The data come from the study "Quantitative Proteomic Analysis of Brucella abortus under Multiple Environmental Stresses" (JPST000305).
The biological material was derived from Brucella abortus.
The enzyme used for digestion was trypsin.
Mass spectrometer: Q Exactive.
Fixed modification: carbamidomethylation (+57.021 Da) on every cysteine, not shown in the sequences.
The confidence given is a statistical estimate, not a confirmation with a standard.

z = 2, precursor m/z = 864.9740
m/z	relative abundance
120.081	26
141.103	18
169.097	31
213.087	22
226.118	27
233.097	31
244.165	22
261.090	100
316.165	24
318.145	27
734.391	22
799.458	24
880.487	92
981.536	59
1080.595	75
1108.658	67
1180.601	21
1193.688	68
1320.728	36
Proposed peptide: YGPAFIVTPNFYVLK
How sure: 0.90
Modifications: none; Chemical formula: C87H125N17O20; Calculated mass: 1727.9287 Da; Precursor error: +2.8 ppm; Bonds covered: 5 of 14; Organism: Brucella abortus; Measured neutral mass: 1727.933 Da
Fragment annotation:
880.487,y(7)
981.536,y(8)
1080.595,y(9)
1193.688,y(10)
318.145,b(3)
141.103,int PA-CO
169.097,int PA
226.118,int GPA
316.165,int PAF
120.081,imm F